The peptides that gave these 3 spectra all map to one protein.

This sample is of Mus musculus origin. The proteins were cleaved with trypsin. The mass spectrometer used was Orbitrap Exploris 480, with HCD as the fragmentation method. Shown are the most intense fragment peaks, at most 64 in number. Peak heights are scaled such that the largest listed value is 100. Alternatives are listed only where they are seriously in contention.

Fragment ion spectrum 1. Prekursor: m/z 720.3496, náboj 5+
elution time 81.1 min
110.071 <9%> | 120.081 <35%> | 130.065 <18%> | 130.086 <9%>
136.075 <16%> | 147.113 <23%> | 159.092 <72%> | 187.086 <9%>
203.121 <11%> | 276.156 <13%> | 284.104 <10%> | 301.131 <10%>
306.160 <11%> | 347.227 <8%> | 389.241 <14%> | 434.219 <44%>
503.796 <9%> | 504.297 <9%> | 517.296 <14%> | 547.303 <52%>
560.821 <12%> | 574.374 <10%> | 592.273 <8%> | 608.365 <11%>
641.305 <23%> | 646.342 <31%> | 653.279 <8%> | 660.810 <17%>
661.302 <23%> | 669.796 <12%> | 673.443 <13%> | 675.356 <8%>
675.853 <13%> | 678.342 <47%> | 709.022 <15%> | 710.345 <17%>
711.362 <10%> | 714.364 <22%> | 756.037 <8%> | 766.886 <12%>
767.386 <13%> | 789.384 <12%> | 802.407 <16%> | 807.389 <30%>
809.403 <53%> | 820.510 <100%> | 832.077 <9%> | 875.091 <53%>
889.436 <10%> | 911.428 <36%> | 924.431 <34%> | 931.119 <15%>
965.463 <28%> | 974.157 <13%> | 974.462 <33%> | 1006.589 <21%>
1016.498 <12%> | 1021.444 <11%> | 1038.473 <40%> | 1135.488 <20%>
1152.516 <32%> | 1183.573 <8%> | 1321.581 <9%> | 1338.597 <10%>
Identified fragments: 306.160 y2; 434.219 y3; 547.303 y4; 678.342 y5; 807.389 y6; 641.305 b6; 660.810 b12^2; 710.345 b13^2; 766.886 b14^2; 802.407 b15^2; 911.428 b17^2; 1016.498 b19^2; 756.037 b21^3; 832.077 b23^3; 875.091 b24^3; 931.119 b26^3; 789.384 y6-H2O; 187.086 b2-H2O; 592.273 internal PHVEE; 110.071 H immonium; 120.081 F immonium; 767.386 b14^2 M+1
Peptide call: FGGEHIPNSPFHVLACDPLPHVEEPAEMLQMR, near certain, 99%

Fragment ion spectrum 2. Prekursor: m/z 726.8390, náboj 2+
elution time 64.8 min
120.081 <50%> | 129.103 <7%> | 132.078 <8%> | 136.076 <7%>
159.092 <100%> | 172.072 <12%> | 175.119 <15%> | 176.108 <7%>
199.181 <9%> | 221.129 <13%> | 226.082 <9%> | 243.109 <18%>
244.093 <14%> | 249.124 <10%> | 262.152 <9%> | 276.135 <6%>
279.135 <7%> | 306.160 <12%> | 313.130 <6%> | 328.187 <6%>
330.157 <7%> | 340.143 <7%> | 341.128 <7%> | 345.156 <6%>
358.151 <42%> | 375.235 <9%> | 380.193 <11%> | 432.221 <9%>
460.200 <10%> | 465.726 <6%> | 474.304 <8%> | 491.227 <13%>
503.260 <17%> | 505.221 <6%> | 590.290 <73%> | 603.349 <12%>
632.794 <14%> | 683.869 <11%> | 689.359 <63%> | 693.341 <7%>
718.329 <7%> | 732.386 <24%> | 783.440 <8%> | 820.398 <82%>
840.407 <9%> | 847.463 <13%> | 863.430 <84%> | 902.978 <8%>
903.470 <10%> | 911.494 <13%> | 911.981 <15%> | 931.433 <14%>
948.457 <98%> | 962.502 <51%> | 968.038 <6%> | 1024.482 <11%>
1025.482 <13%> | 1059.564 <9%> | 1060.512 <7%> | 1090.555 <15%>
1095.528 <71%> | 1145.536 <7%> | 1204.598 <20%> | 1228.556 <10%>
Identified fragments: 175.119 y1; 432.221 y3; 503.260 y4; 590.290 y5; 689.359 y6; 820.398 y7; 948.457 y8; 1095.528 y9; 172.072 b2; 358.151 b3; 505.221 b4; 931.433 y8-NH3; 465.726 y8-H2O^2; 632.794 y10-NH3^2; 340.143 b3-H2O; 341.128 b3-NH3; 330.157 a3; 718.329 precursor-NH3^2; 276.135 internal FQ; 120.081 F immonium; 159.092 W immonium
Peptide call: GNWFQMVSAQER, near certain, 99%

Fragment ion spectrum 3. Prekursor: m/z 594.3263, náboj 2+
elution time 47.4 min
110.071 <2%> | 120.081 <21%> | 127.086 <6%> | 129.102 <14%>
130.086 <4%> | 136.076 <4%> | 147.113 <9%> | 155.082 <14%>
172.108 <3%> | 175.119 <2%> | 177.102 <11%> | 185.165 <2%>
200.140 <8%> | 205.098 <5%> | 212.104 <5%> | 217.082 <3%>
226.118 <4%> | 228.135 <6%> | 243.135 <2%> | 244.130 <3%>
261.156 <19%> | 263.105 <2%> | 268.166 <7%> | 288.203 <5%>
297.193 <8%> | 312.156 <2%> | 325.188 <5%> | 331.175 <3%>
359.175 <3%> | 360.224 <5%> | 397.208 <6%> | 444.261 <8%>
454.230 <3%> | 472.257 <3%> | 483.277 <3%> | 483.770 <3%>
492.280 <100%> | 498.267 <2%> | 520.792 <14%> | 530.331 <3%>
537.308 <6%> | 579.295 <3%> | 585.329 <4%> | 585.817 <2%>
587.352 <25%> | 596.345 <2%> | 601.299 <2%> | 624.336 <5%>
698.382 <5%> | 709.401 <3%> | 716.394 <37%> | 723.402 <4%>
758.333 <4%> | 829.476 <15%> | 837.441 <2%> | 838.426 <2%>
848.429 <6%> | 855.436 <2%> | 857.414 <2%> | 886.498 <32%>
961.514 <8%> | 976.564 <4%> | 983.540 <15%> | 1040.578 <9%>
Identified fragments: 147.113 y1; 261.156 y2; 360.224 y3; 530.331 y5; 587.352 y6; 716.394 y7; 829.476 y8; 886.498 y9; 983.540 y10; 492.280 y10^2; 1040.578 y11; 520.792 y11^2; 205.098 b2; 359.175 b4; 472.257 b5; 601.299 b6; 129.102 y1-H2O; 130.086 y1-NH3; 244.130 y2-NH3; 698.382 y7-H2O; 483.277 y10-H2O^2; 483.770 y10-NH3^2; 177.102 a2; 331.175 a4; 444.261 a5; 585.329 precursor-H2O^2; 585.817 precursor-NH3^2; 127.086 internal GP-CO; 155.082 internal GP; 212.104 internal GPG; 228.135 internal GGL; 243.135 internal LE; 268.166 internal PGL; 325.188 internal GPGL; 397.208 internal PGLE; 454.230 internal PGLEG; 120.081 F immonium
Peptide call: FGPGLEGGLVNK, near certain, 99%

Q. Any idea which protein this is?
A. Filamin-C (Flnc, Q8VHX6).